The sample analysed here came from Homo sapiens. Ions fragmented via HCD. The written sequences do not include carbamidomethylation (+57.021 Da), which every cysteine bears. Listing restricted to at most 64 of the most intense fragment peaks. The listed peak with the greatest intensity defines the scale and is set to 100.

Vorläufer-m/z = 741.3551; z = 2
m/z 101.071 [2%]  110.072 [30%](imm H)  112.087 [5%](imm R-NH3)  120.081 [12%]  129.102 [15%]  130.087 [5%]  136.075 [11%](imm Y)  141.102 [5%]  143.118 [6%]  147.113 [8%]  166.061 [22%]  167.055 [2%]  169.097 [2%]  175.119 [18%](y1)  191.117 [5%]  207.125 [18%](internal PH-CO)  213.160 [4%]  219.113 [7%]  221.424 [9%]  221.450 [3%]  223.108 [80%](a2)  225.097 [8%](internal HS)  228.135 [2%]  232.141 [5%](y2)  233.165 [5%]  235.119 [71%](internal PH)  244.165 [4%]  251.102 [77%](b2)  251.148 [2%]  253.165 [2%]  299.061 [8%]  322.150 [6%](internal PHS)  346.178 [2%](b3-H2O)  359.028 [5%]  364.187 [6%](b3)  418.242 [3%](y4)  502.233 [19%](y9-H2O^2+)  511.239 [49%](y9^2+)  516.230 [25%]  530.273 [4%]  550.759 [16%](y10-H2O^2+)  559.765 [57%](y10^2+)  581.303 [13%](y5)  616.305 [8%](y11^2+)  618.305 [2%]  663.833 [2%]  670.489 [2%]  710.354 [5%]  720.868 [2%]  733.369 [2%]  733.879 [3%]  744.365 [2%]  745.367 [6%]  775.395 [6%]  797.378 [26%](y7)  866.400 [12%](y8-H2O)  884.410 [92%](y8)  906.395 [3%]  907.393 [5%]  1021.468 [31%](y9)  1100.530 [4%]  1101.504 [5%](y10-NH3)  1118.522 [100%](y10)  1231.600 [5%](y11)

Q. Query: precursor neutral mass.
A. (m/z − 1.00728) × 2 = 1480.696 Da.

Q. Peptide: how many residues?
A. A total of 13 residues.

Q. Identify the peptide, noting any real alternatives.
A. SYLPHSSEYSVGR
Confidence in the match: very strong
Close rivals: -

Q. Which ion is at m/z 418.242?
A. The signal at m/z 418.242 is annotated y4: the last 4 residues (SVGR), charge 1+.